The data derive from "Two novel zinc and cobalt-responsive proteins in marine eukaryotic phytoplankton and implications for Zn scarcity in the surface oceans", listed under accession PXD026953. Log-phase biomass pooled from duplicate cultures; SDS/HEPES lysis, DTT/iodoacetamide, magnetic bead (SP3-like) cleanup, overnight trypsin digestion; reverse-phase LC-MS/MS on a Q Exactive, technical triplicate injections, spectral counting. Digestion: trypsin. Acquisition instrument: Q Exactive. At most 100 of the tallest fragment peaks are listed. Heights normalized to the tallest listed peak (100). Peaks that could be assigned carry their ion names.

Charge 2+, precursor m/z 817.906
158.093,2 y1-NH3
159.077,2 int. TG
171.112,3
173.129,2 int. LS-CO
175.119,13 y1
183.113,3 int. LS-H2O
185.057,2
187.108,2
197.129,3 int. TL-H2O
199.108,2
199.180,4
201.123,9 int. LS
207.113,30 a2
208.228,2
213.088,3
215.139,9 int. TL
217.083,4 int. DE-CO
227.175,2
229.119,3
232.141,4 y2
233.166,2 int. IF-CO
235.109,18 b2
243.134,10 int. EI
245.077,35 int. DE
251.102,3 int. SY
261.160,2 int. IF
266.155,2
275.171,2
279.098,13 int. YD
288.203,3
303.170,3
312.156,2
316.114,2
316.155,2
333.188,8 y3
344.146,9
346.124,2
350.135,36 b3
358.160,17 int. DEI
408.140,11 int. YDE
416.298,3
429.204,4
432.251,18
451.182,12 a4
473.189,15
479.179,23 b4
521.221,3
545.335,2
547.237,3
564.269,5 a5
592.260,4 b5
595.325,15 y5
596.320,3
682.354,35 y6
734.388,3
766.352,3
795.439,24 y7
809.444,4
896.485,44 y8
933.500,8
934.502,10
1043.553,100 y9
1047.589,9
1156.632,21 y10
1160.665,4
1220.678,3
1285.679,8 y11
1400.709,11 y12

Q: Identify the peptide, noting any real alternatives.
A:
- AYDEIFTLSYVTGR: very high

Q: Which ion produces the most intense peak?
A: mz=1043.553; ion=y9; description=the last 9 residues (FTLSYVTGR), charge 1+

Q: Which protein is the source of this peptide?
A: Acetyl-coa carboxylase (ACC, B5YMF5, Thalassiosira pseudonana), residues 1606 to 1619; it is shared, with other genes numbering 2.

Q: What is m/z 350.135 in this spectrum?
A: Ion b3 is the peak at m/z 350.135: the first 3 residues (AYD), charge 1+.